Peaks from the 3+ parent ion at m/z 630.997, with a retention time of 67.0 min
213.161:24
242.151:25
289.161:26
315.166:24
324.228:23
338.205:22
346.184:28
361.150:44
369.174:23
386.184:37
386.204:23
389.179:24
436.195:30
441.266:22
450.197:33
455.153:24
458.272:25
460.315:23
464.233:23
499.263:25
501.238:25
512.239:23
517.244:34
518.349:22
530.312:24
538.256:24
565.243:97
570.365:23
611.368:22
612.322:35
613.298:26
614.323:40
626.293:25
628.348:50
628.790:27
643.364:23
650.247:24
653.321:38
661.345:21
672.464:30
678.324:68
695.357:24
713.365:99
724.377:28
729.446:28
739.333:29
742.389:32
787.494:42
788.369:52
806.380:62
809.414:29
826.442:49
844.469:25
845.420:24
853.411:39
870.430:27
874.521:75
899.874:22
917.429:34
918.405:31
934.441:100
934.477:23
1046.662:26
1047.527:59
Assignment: TNVAMLTILQQLEM(ox)NR
P(correct): 99%
Other contenders: none in contention
Monoisotopic mass: 1889.9703 Da; Bonds covered: 10 of 15; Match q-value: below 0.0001
Interpreted peaks: {"y2": 289.161, "b3": 315.166, "b4-NH3": 369.174, "b4": 386.204, "y3": 436.195, "y4-CH4SO": 501.238, "b5": 517.244, "y4": 565.243, "b6-H2O": 612.322, "b6-NH3": 613.298, "y5-CH4SO": 614.323, "y5": 678.324, "b7-H2O": 713.365, "y6-CH4SO": 742.389, "y6-H2O": 788.369, "y6": 806.380, "b8-H2O": 826.442, "y7": 934.441, "y8": 1047.527}

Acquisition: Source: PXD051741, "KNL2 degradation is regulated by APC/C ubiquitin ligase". The sample was obtained from Arabidopsis thaliana. Peptides were generated by digestion with trypsin. Run on maXis.